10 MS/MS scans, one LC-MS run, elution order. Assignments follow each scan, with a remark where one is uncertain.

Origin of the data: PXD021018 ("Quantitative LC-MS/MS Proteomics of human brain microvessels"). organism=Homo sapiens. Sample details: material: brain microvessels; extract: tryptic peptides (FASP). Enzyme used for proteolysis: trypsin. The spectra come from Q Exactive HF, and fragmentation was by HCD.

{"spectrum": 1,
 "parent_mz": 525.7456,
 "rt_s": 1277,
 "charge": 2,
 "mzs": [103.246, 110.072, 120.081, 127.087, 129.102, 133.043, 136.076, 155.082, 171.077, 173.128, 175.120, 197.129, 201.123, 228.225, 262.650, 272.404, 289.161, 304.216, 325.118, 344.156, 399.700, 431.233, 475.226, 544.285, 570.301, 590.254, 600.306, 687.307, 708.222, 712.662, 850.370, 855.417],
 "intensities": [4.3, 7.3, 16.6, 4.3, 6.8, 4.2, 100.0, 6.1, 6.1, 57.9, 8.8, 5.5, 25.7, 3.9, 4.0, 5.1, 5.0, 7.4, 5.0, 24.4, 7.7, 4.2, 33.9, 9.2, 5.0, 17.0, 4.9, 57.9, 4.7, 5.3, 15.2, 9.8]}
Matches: {"SLYPDGEGGR": "99%"}
PTMs: none
Molecular formula: C44H67N13O17
Precursor error: -1.1 ppm
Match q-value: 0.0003
From protein: Collagen alpha-1(XII) chain (COL12A1, Q99715)
Residues: 1825-1834
Species: Homo sapiens
Residues the ladder does not order: S1-L2, G6-E7
Assigned peaks:
- 136.076: imm Y
- 687.307: y7
- 173.128: a2
- 475.226: y5
- 201.123: b2
- 344.156: y7^2+
- 590.254: y6
- 850.370: y8
- 175.120: y1
- 289.161: y3

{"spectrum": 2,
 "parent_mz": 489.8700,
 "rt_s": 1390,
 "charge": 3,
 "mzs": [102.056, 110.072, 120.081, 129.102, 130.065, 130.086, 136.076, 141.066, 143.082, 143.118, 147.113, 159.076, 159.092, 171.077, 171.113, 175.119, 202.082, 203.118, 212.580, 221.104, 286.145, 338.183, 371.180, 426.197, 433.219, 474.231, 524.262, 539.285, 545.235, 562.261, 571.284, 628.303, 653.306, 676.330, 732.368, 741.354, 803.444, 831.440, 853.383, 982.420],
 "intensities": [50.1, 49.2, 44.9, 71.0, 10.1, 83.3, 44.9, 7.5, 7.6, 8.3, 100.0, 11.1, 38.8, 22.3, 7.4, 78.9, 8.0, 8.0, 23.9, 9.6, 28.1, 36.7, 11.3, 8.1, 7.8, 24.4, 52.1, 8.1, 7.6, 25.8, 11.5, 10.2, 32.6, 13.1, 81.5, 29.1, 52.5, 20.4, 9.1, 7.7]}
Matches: {"SNM(ox)HEAEEWYR": "98%"}
PTMs: oxidation on M3
Molecular formula: C62H86N18O22S
Precursor error: -0.2 ppm
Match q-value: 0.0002
From protein: Glial fibrillary acidic protein (GFAP, P14136)
Residues: 248-258
Species: Homo sapiens
Residues the ladder does not order: S1-N2, M3-H4, A6-E7
Assigned peaks:
- 175.119: y1
- 524.262: y3
- 102.056: imm E
- 110.072: imm H
- 136.076: imm Y
- 159.092: imm W
- 338.183: y2
- 653.306: y4
- 853.383: y6
- 202.082: b2
- 982.420: y7

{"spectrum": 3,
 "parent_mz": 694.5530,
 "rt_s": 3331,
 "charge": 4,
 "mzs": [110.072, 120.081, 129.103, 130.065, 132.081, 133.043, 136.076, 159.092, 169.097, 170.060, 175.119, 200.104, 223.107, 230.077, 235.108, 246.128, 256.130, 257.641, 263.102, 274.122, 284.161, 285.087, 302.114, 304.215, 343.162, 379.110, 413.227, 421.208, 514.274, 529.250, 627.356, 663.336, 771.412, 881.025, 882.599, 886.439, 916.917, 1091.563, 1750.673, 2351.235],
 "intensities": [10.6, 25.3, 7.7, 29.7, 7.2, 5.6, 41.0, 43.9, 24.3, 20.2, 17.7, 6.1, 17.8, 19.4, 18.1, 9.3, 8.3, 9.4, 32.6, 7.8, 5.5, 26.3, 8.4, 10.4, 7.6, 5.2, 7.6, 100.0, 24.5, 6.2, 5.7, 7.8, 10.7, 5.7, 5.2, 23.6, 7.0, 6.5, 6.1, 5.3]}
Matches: {"WDSYENFNQHHEDSVDGSLTHTR isolated at M+1": "90%"}
PTMs: none
Molecular formula: C118H164N36O43
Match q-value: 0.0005
From protein: Tensin-2 (TNS2, Q63HR2)
Residues: 453-475
Species: Homo sapiens
Residues the ladder does not order: W1-D2, S3-F7, N8-V15, G17-S18, H21-T22
Assigned peaks:
- 159.092: imm W
- 136.076: imm Y
- 120.081: imm F
- 514.274: y4
- 886.439: y8
- 175.119: y1
- 771.412: y7
- 110.072: imm H
- 257.641: y4^2+
- 302.114: b2
- 274.122: a2
- 413.227: y3
- 916.917: y16^2+
- 627.356: y5

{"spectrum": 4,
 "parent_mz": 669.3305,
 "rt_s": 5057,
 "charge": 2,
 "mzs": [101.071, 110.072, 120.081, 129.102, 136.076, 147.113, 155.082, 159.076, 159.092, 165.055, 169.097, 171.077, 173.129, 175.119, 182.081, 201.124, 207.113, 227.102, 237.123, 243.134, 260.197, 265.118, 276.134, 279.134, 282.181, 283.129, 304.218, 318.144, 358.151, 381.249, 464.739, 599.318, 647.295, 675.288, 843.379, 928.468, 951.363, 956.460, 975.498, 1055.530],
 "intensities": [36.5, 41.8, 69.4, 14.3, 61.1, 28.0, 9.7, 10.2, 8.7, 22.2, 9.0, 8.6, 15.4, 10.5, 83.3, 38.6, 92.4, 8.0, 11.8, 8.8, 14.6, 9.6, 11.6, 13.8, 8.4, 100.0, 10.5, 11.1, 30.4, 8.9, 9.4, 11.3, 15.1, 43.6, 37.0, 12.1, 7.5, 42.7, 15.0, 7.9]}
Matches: {"YGHPGYPALVTY": "99%"}
PTMs: none
Molecular formula: C65H88N14O17
Precursor error: +0.9 ppm
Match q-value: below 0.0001
From protein: Tensin-2 (TNS2, Q63HR2)
Residues: 778-789
Species: Homo sapiens
Residues the ladder does not order: Y1-H3, P4-Y6, P7-A8
Assigned peaks:
- 283.129: y2
- 182.081: y1
- 136.076: imm Y
- 675.288: b6
- 956.460: b9
- 110.072: imm H
- 201.124: int VT
- 843.379: b8
- 358.151: b3
- 173.129: int VT-CO
- 647.295: a6
- 928.468: a9
- 599.318: int PGYPAL
- 318.144: int PGY
- 155.082: int PG
- 265.118: y2-H2O
- 169.097: int PA
- 381.249: int PALV
- 282.181: int PAL
- 1055.530: b10

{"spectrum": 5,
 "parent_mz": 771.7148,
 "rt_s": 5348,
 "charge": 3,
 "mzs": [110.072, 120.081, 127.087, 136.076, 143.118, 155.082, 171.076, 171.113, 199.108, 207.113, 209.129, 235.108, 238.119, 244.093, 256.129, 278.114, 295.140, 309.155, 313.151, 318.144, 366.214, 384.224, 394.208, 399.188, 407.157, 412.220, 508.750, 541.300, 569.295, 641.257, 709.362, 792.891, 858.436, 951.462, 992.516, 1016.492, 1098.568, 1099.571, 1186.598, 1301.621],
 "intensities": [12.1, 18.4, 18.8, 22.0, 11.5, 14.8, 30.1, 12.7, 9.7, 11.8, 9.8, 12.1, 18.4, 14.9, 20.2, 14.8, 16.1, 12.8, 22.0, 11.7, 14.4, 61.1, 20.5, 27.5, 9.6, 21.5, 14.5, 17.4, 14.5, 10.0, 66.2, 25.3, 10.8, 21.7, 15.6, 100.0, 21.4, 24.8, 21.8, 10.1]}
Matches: {"GPTGVP(ox)GFP(ox)GLDGIP(ox)GHP(ox)GPP(ox)GPR": "30%"}
Assigned peaks:
- 1016.492: y10
- 709.362: y7
- 384.224: a5
- 171.076: int P(ox)G
- 399.188: int P(ox)GLD
- 792.891: y16^2+
- 313.151: b4
- 1186.598: y12
- 951.462: y19^2+
- 412.220: b5
- 394.208: b5-H2O
- 256.129: b3
- 127.087: a2
- 120.081: imm F
- 238.119: b3-H2O
- 295.140: b4-H2O
- 155.082: b2
- 508.750: y10^2+
- 569.295: int P(ox)GLDGI
- 171.113: int GL
- 110.072: imm H
- 318.144: int P(ox)GF
- 143.118: int GL-CO
- 1301.621: y13
- 199.108: int PT

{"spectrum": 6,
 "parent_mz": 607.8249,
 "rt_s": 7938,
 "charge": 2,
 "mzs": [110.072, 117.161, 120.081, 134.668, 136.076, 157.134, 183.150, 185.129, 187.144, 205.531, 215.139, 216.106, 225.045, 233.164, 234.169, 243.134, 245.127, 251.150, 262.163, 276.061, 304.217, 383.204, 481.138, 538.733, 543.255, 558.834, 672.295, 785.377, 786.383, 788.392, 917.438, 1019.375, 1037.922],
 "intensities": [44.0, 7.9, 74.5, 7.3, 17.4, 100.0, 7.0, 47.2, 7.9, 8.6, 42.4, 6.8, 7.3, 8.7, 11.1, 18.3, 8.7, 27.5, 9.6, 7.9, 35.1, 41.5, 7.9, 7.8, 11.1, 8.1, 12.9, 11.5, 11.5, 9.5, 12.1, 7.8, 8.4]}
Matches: {"AIIEEYLHLN": "75%"}
Assigned peaks:
- 157.134: a2
- 185.129: b2
- 110.072: imm H
- 215.139: int IE-CO
- 383.204: y3
- 251.150: int LH
- 243.134: int IE
- 136.076: imm Y
- 917.438: y7
- 543.255: int EYLH
- 788.392: y6

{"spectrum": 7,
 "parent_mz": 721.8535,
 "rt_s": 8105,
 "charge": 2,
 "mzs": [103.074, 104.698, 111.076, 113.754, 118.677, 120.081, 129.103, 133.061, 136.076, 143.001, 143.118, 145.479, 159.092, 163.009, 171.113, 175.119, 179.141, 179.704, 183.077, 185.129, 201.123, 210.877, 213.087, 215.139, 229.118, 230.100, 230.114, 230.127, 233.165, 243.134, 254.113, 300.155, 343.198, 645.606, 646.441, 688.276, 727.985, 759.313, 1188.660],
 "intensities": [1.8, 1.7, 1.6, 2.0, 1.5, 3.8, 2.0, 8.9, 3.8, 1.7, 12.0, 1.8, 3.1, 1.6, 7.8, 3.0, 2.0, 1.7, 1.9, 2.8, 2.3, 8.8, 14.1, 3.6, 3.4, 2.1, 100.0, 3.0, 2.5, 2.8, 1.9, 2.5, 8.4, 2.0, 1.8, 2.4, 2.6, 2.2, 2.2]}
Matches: {"GIEAGSEDIDILPN": "85%"}
PTMs: none
Molecular formula: C61H99N15O25
Precursor error: -0.8 ppm
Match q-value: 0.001
From protein: Serum paraoxonase/arylesterase 2 (PON2, Q15165)
Residues: 47-60
Species: Homo sapiens
Residues the ladder does not order: G1-I2, A4-D8, I9-I11
Assigned peaks:
- 230.114: y2
- 213.087: y2-NH3
- 143.118: a2
- 133.061: y1
- 343.198: y3
- 171.113: b2
- 215.139: int IE-CO
- 229.118: int DI
- 243.134: int IE
- 300.155: b3
- 201.123: int DI-CO
- 759.313: b8

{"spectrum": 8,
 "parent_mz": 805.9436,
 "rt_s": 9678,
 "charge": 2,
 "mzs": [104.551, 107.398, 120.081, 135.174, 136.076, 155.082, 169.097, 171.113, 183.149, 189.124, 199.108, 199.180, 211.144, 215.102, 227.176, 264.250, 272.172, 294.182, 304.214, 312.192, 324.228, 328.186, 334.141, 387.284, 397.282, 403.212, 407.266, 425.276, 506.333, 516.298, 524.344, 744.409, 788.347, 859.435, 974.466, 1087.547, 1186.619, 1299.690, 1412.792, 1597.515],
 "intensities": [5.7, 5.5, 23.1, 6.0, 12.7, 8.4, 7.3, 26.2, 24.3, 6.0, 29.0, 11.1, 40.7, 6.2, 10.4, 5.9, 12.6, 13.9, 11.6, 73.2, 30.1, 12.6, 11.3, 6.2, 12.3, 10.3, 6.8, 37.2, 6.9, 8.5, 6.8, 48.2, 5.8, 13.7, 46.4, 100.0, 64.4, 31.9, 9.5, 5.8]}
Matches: {"TPLLVLDDVELMPR": "99%"}
PTMs: none
Molecular formula: C72H123N17O22S
Precursor error: -1.4 ppm
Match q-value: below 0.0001
From protein: Torsin-4A (TOR4A, Q9NXH8)
Residues: 260-273
Species: Homo sapiens
Residues the ladder does not order: T1-P2, V9-E10, P13-R14
Assigned peaks:
- 1087.547: y9
- 312.192: b3
- 1186.619: y10
- 744.409: y6
- 974.466: y8
- 211.144: int PL
- 425.276: b4
- 1299.690: y11
- 324.228: int PLL
- 199.108: b2
- 171.113: a2
- 183.149: int PL-CO
- 294.182: b3-H2O
- 859.435: y7
- 328.186: int VLD
- 272.172: y2
- 397.282: a4
- 199.180: int LL-CO
- 227.176: int LL
- 403.212: y3
- 1412.792: y12
- 516.298: y4
- 506.333: b5-H2O
- 407.266: b4-H2O
- 524.344: b5
- 215.102: int DV

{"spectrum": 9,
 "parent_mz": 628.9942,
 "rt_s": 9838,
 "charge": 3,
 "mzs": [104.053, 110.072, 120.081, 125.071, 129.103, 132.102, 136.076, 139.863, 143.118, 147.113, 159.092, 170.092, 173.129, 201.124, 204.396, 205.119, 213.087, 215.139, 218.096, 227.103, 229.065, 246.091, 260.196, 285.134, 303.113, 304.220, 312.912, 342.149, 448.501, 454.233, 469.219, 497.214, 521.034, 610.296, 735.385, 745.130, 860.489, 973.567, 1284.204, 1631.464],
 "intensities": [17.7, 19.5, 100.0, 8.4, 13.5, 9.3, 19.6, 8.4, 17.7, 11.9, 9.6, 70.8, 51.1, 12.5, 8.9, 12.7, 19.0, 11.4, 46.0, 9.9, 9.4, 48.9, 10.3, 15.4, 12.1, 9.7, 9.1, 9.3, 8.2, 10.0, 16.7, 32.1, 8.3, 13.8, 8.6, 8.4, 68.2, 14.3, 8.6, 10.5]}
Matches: {"NMGLPDFHIPENLFLK": "90%"}
PTMs: none
Molecular formula: C88H133N21O23S
Precursor error: +0.2 ppm
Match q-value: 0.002
From protein: Apolipoprotein B-100 (APOB, P04114)
Residues: 1265-1280
Species: Homo sapiens
Residues the ladder does not order: N1-M2, P5-H8, P10-F14
Assigned peaks:
- 120.081: imm F
- 860.489: y7
- 246.091: b2
- 218.096: a2
- 497.214: int PDFH
- 110.072: imm H
- 213.087: int PD
- 104.053: imm M
- 285.134: int FH
- 973.567: y8
- 610.296: int PDFHI
- 129.103: y1-H2O
- 303.113: b3
- 147.113: y1
- 260.196: y2
- 454.233: int IPEN
- 227.103: int PE
- 229.065: b2-NH3
- 735.385: y12^2+

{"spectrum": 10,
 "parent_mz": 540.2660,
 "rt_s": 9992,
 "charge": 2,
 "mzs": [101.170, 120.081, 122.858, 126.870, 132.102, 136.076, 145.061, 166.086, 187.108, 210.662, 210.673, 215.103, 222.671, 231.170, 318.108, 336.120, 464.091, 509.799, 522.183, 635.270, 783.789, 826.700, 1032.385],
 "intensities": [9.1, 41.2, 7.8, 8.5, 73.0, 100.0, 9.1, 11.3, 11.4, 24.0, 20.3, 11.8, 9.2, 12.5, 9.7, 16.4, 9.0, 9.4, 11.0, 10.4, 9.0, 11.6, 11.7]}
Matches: {"DGYADIVDVL": "99%"}
PTMs: none
Molecular formula: C48H74N10O18
Precursor error: -0.7 ppm
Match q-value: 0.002
Residues the ladder does not order: D1-Y3, A4-D5, V7-D8
Assigned peaks:
- 136.076: imm Y
- 132.102: y1
- 336.120: b3
- 231.170: y2
- 215.103: int VD
- 187.108: int VD-CO
- 522.183: b5
- 635.270: b6
- 318.108: b3-H2O
- 145.061: a2